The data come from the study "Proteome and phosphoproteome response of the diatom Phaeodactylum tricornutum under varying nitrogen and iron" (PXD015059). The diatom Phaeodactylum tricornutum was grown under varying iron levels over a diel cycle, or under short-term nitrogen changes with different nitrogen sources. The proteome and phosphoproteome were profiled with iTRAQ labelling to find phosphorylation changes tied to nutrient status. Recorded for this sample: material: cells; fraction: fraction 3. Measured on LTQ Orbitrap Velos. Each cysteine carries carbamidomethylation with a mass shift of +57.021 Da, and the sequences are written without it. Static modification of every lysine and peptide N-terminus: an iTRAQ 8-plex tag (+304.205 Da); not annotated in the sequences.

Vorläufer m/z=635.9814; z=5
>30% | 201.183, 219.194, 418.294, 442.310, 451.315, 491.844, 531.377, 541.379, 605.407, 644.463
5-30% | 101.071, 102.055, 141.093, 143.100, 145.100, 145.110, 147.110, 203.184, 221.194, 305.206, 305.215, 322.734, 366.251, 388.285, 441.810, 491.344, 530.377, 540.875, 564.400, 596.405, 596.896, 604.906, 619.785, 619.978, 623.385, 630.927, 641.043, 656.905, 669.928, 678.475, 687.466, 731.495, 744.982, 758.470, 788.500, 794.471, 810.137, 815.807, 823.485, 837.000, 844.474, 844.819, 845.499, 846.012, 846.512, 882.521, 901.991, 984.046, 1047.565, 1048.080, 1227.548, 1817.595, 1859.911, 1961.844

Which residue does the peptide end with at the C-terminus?
K, that is, lysine.

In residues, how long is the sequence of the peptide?
17 residues in total.

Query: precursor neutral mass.
Evaluating 5 × (m/z − 1.00728) gives 3174.871 Da.

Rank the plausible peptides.
  LIISPKLDSDM[Oxidation]EQVVKK (prob. 99%)

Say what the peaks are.
imm(Q) 101.071, imm(E) 102.055, intact tag 305.215, b1 418.294, y2^2 442.310, y1 451.315, y3^2 491.844, b2 531.377, y4^2 541.379, y5-NH3^2 596.896, y5^2 605.407, b6^2 630.927, b3 644.463, y6^2 669.928, b7^2 687.466, b4 731.495, b8^2 744.982, int PKLD 758.470, b9^2 788.500, y13^3 815.807, b10-H2O^2 837.000, y9^2 844.474, y14^3 844.819, int PKLDS 845.499, b10^2 846.012, b10^2 13C 846.512, y15^3 882.521, y10^2 901.991, b12^2 984.046, b13^2 1048.080

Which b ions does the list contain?
b1, b2, b3, b4, b6, b7, b8, b9, b10, b12 and b13.

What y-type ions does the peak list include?
y1, y2, y3, y4, y5, y6, y9, y10, y13, y14 and y15.

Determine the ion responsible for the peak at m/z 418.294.
m/z 418.294 represents b1, namely the first residue (L), charge 1+.

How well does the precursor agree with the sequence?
-8.4 ppm, based on a calculated m/z of 635.9867.